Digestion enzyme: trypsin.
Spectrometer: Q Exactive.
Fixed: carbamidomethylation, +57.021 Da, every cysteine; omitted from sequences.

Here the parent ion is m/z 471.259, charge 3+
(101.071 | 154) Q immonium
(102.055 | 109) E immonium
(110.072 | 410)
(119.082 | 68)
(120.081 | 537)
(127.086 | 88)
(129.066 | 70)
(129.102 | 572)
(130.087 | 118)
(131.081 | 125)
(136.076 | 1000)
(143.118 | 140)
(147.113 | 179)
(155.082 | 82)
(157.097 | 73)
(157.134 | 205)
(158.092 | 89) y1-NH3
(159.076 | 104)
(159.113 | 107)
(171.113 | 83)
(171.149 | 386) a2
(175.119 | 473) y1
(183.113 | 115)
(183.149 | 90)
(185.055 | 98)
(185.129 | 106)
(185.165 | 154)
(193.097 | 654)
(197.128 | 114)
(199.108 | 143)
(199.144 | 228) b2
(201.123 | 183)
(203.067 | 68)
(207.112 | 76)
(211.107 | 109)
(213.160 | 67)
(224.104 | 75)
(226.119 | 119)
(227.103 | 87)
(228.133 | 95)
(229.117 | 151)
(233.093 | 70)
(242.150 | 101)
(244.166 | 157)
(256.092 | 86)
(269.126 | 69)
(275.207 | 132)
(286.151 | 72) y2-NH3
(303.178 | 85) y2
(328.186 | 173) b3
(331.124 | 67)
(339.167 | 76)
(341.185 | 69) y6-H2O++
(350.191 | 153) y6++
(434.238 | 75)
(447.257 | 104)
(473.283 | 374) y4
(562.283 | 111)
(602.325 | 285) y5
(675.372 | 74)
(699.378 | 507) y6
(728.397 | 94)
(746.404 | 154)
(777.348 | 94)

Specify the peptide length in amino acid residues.
It contains 13 residues.

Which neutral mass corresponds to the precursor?
In daltons, 1410.755, from (m/z − 1.00728) × 3.

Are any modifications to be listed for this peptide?
Negative.

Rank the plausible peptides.
VVEVQGTPEGIQR
Assignment confidence: 99%

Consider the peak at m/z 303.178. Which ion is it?
m/z: 303.178 | Ion: y2 | Description: the last 2 residues (QR), charge 1+

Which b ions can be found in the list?
b2 and b3.

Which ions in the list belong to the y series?
y1, y2, y4, y5 and y6.

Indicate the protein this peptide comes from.
KH domain RNA-binding protein (NCU06251, U9W326), residues 183 to 195.